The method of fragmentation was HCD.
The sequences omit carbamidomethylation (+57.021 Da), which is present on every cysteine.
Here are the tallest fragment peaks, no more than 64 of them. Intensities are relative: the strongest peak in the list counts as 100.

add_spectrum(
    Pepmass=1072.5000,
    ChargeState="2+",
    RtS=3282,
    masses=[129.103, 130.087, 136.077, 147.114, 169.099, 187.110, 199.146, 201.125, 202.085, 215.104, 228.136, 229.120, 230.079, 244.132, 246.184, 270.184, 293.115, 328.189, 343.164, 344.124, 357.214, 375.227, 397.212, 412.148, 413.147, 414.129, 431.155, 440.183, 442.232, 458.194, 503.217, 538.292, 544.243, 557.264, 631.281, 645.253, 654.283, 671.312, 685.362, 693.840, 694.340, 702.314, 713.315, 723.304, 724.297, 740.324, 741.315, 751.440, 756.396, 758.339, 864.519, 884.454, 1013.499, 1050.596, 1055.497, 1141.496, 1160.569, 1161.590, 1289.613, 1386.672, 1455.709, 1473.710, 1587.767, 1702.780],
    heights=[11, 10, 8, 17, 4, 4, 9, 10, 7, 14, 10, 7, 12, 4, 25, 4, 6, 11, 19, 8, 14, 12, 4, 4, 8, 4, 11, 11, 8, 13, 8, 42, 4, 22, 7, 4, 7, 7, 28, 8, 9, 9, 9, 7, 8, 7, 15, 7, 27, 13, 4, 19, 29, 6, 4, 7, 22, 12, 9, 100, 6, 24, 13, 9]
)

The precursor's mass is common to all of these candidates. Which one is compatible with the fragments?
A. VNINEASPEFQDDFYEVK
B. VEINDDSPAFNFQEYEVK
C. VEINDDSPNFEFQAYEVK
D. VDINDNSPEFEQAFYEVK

(D)
Totals of matched b and y ions: 5 for A, 5 for B, 8 for C and 20 for D.

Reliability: firm, 99%
Marked peaks:
- y1 +K, 147.11
- y2 +V, 246.18
- y3 +E, 375.23
- y4 +Y, 538.29
- y5 +F, 685.36
- y6 +A, 756.40
- y7 +Q, 884.45
- y8 +E, 1013.50
- y9 +F, 1160.57
- y10 +E, 1289.61
- y11 +P, 1386.67
- y11^2, 693.84
- y12 +S, 1473.71
- y13 +N, 1587.77
- y14 +D, 1702.78
- b2 +VD, 215.10
- b3 +I, 328.19
- b4 +N, 442.23
- b5 +D, 557.26
- b6 +N, 671.31
- b7 +S, 758.34
- y1-18, 129.10
- y1-17, 130.09
- y3-18, 357.21
- y12-18, 1455.71
- b6-17, 654.28
- b7-18, 740.32
- b7-17, 741.32
- a2, 187.11
- internal-DI-28, 201.13
- internal-NS, 202.09
- internal-IN, 228.14
- internal-DI, 229.12
- internal-ND, 230.08
- internal-YE, 293.12
- internal-DIN, 343.16
- internal-NDN, 344.12
- internal-NDNS, 431.16
- internal-FYE, 440.18
- internal-DIND, 458.19
- internal-PEFE, 503.22
- internal-PEFEQ, 631.28
- internal-PEFEQA, 702.31
- immonium Y, 136.08
- y11^2 iso1, 694.34